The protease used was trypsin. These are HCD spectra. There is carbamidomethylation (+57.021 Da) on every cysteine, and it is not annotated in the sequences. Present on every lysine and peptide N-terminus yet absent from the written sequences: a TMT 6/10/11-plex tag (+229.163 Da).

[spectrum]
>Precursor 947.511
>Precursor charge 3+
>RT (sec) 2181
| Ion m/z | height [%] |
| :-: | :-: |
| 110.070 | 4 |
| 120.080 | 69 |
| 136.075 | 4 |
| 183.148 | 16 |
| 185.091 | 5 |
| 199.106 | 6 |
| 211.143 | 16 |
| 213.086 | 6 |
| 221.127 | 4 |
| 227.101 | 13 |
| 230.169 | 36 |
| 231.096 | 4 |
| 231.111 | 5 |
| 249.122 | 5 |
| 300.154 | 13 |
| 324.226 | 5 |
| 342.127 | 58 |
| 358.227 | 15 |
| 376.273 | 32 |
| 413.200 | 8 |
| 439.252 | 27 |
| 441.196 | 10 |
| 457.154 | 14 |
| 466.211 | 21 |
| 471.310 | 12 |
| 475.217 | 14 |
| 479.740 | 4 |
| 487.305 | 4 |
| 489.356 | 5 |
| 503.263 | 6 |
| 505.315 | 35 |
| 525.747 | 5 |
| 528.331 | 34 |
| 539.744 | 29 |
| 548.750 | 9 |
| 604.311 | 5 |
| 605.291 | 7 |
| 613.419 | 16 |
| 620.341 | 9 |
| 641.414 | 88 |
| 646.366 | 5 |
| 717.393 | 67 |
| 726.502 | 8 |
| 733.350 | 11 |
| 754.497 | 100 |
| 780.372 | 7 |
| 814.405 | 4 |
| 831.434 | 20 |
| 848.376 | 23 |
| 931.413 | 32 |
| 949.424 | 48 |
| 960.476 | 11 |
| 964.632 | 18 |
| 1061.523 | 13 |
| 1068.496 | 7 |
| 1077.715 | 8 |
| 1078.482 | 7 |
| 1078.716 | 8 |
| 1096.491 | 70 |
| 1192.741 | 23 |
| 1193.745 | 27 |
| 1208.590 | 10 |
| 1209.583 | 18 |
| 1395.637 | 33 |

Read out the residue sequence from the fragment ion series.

Charge 3+ and m/z 947.511 put the neutral mass of the precursor at 2839.511 Da.

From the C-terminus, the y series, with water plus one proton (19.018) as its origin:
y1 376.273: +357.255 = K(+229.16)
y2 505.315: +129.042 = E
y3 620.341: +115.026 = D
y4 717.393: +97.052 = P
y5 831.434: +114.041 = N
y6 960.476: +129.042 = E
y7 1061.523: +101.047 = T
y8 1208.590: +147.067 = F
Mass difference, last y ion to MH+: 1631.93 = residues left unassigned

b series, reading in from the N-terminus, initial value a proton (1.007):
b1 358.227: +357.220 = Q with the terminal +229.16
b2 471.310: +113.083 = L/I
b3 528.331: +57.021 = G
b4 641.414: +113.083 = L/I
b5 754.497: +113.083 = L/I
b7 964.632: +210.135 = maybe L/I + P; order not shown
b8 1077.715: +113.083 = L/I
b9 1192.741: +115.026 = D

Given the precursor mass, the b ion at 1192.741 and the y ion at 1208.590 break bonds that are 440.19 apart: residues left unassigned

The steps fix QLGLL{210.135}LD{440.19}FTENPDEK, where a mass stands for residues that they leave open. Mass does not tell L from I, so L stands for either.

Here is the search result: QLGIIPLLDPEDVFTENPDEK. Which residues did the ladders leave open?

- PL: calculated 210.137, observed 210.135
- PEDV: calculated 440.191, observed 440.19
Calculated mass 2839.526 Da; observed 2839.511 Da.

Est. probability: 99%
Annotated peaks: b5 = 754.497, b4 = 641.414, immonium F = 120.080, y4 = 717.393, int. DPE = 342.127, cleaved tag = 230.169, y2 = 505.315, b3 = 528.331, y1 = 376.273, int. PLLD = 439.252, b9 isotope = 1193.745, b9 = 1192.741, y5 = 831.434, b7 = 964.632, int. IP = 211.143, int. IP-CO = 183.148, a4 = 613.419, b1 = 358.227, int. DPED = 457.154, int. PE = 227.101, y7 = 1061.523, b2 = 471.310, y6 = 960.476, y8 = 1208.590, int. PEDV = 441.196, y3 = 620.341, a5 = 726.502, b8 isotope = 1078.716, b8 = 1077.715, int. DP = 213.086, int. PE-CO = 199.106, int. DP-CO = 185.091, int. IIP = 324.226, int. FT = 249.122, int. FT-H2O = 231.111, int. TE = 231.096, int. FT-CO = 221.127, y2-H2O = 487.305, y5-NH3 = 814.405